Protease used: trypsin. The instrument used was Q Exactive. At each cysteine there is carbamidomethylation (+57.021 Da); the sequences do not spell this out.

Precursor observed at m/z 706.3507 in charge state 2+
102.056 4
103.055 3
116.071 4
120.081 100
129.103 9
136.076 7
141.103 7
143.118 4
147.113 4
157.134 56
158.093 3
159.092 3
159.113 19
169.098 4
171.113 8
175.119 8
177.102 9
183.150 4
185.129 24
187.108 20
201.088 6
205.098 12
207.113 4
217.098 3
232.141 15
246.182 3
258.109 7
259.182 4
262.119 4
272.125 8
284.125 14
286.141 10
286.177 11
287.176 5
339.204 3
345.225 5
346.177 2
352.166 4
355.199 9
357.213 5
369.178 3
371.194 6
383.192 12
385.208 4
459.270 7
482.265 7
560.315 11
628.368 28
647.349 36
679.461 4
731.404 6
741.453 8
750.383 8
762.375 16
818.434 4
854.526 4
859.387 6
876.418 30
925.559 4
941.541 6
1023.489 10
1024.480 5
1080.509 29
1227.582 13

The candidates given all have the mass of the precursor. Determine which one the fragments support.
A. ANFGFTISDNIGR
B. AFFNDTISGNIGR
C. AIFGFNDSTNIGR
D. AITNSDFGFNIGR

C - AIFGFNDSTNIGR.

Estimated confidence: 99%
Fragment ions: immonium F = 120.08, int IG-CO = 143.12, a2 = 157.13, y1-NH3 = 158.09, int IG = 171.11, y1 = 175.12, int FG-CO = 177.10, b2 = 185.13, int FG = 205.10, y2 = 232.14, int FN = 262.12, y3 = 345.23, int FGF = 352.17, y4 = 459.27, y5 = 560.32, y6 = 647.35, y7 = 762.38, y8-NH3 = 859.39, y8 = 876.42, y9 = 1023.49, y10 = 1080.51, y11 = 1227.58